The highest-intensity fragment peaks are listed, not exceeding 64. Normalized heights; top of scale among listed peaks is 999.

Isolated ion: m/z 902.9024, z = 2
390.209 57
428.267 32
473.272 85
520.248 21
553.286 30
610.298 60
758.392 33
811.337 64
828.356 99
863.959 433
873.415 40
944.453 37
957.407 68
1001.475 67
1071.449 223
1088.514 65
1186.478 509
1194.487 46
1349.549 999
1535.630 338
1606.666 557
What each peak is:
390.209 → y3
610.298 → y5
811.337 → y6-NH3
828.356 → y6
957.407 → y7
1071.449 → y8
1186.478 → y9
1349.549 → y10
1535.630 → y11
1606.666 → y12
Putative peptide: VVAWYDNEW(+31.99)GYSQR (90%)
Mass error: +2.8 ppm
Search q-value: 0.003
Residues whose order the peaks leave open: G10-Y11, S12-R14

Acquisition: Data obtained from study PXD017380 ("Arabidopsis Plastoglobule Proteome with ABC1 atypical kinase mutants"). Sample organism: Arabidopsis thaliana. Recorded for this sample: strain: Col-0; time: 2.5 weeks growth; medium: soil, 16 hour photoperiod. For digestion, trypsin was used. Acquisition was done on Q Exactive.